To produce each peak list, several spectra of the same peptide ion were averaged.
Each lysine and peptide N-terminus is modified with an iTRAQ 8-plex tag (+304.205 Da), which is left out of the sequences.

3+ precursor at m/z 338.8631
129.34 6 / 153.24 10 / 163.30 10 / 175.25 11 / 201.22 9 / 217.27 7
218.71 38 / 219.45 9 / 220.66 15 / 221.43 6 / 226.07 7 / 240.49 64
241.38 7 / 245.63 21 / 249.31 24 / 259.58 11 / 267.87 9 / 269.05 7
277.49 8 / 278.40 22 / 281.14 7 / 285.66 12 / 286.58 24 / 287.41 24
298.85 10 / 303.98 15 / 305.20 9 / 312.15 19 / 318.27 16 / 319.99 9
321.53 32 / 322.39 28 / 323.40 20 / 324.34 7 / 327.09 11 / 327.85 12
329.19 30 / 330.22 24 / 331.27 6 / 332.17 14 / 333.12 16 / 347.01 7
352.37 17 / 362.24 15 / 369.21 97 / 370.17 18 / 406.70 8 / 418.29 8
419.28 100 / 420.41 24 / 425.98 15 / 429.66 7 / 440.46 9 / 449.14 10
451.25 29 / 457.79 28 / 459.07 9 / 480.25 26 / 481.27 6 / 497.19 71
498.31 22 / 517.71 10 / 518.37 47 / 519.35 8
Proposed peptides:
#1 GGVQGHR (0.99)
Modified residues: only the fixed ones | Monoisotopic mass: 1013.5673 Da | Source protein: Magnesium-chelatase subunit ChlD, chloroplastic (CHLD, Q9SJE1) | Location: 354-360 | Protein's organism: Arabidopsis thaliana
Annotated peaks: y2 312.15; y3 369.21; y4 497.19; y4^2+ 249.31; y5^2+ 298.85; y6^3+ 218.71; b1 362.24; b2 419.28; b3 518.37; b5^2+ 352.37; y3 M+1 370.17; b2 M+1 420.41; y4 M+1 498.31; b3 M+1 519.35

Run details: Origin (species): Arabidopsis thaliana. MS2 fragmentation method: CID. Expect fragment mass errors of up to 0.5 m/z.